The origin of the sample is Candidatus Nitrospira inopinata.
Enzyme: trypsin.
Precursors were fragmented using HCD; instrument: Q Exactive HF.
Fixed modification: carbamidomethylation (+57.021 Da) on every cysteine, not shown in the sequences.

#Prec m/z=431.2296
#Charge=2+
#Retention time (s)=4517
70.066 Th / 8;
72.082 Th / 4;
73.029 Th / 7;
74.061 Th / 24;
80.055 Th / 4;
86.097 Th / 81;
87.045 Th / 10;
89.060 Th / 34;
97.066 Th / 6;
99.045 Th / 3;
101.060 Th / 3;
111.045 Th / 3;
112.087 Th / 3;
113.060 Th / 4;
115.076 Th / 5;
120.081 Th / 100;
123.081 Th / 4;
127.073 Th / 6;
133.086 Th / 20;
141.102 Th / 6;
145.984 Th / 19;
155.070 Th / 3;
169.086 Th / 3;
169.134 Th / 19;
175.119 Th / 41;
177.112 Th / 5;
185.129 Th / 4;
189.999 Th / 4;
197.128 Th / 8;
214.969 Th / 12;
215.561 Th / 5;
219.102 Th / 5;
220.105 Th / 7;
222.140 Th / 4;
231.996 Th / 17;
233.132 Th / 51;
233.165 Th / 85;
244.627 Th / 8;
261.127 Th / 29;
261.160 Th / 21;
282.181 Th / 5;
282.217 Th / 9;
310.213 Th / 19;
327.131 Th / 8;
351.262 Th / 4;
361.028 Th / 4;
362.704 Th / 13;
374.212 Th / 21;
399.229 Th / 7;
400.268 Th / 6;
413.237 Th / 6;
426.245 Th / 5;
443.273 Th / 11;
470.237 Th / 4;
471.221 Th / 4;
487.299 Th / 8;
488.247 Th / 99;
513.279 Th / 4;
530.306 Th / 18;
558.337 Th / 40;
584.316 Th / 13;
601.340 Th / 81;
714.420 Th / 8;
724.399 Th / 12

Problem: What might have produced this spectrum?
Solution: M[Oxidation]LLPTDR (90%)

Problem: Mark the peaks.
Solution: 70.066 (imm P), 74.061 (imm T), 86.097 (imm L/I), 112.087 (imm R-NH3), 175.119 (y1), 197.128 (b2-CH4SO), 233.132 (a2), 244.627 (y4++), 261.127 (b2), 310.213 (b3-CH4SO), 374.212 (b3), 399.229 (parent-CH4SO++), 470.237 (y4-H2O), 471.221 (y4-NH3), 488.247 (y4), 714.420 (y6)